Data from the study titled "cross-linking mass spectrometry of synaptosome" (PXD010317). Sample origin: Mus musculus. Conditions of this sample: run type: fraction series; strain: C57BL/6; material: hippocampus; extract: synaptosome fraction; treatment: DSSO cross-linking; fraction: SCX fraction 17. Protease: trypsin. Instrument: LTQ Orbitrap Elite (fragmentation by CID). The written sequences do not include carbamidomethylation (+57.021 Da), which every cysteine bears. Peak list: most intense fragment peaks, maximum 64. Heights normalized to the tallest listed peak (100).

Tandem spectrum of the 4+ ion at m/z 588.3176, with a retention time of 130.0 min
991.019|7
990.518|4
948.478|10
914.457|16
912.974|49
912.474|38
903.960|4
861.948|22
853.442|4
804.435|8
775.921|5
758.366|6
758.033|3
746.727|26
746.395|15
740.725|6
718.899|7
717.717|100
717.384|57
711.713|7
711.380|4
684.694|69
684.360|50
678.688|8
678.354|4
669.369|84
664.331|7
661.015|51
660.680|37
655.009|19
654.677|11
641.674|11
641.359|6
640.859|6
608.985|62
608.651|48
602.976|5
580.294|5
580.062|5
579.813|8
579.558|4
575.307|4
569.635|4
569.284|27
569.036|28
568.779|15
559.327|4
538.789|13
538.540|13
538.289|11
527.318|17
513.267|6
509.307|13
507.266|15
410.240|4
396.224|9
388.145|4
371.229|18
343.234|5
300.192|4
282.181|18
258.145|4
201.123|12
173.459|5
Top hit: ISVAGVTS[+27.9949]GNVGYLAHAIHQVTK - 85%
Precursor error: -1.2 ppm
Explained intensity: 80%
Bonds covered: 13 of 22
Source protein: Aspartate aminotransferase, mitochondrial (Got2, P05202)
Position in protein: 408-430
Stretches of unproven order: L14-K23
Peak annotations:
y21^3 13C: 717.717
y12^2: 669.369
y20^3 13C: 684.694
y17^3 13C: 608.985
y21^3: 717.384
y19^3 13C: 661.015
y20^3: 684.360
y17^2 13C: 912.974
y17^3: 608.651
y17^2: 912.474
y19^3: 660.680
y22^3 13C: 746.727
y16^2: 861.948
b3-18: 282.181
b4: 371.229
b6: 527.318
b10: 914.457
y22^3: 746.395
b6-18: 509.307
y21^4 13C: 538.540
y21^4 13C2: 538.789
b2: 201.123
y21^4: 538.289
y18^3: 641.674
y15^2: 804.435
y13^2: 718.899
y19^2 13C: 991.019
y11^2 13C: 641.359
y11^2: 640.859
y14^2: 775.921
a4: 343.234
y10^2: 559.327
y16-17^2: 853.442
y19^2: 990.518
internal TS[+27.9949]GN: 388.145
y17-17^2: 903.960
b3: 300.192
internal SVA: 258.145
b5-18: 410.240